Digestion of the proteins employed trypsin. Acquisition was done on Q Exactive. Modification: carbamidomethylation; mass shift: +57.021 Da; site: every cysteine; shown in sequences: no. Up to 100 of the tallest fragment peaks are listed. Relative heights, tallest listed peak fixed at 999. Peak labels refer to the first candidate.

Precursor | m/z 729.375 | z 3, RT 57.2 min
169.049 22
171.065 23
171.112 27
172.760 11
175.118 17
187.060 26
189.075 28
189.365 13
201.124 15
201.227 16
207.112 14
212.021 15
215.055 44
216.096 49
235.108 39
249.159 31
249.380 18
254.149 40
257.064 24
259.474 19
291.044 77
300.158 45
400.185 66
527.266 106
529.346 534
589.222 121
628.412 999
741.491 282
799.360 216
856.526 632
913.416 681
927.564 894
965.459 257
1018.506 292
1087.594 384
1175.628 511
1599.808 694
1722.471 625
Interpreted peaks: y1 (175.118), y5 (529.346), y6 (628.412), y7 (741.491), y8 (856.526), y9 (927.564), y10 (1087.594), b2 (171.112), b3 (300.158), b9 (913.416), internal-PGV (254.149)
Likeliest peptide: AVEAECPGVVSCADIVALVAR, 90%
Share of listed intensity explained: 57% | Bonds covered: 10 of 20 | Measured neutral mass: 2185.103 Da | Order taken from the database: A1-V2, A4-V9, V10-S11, A17-A20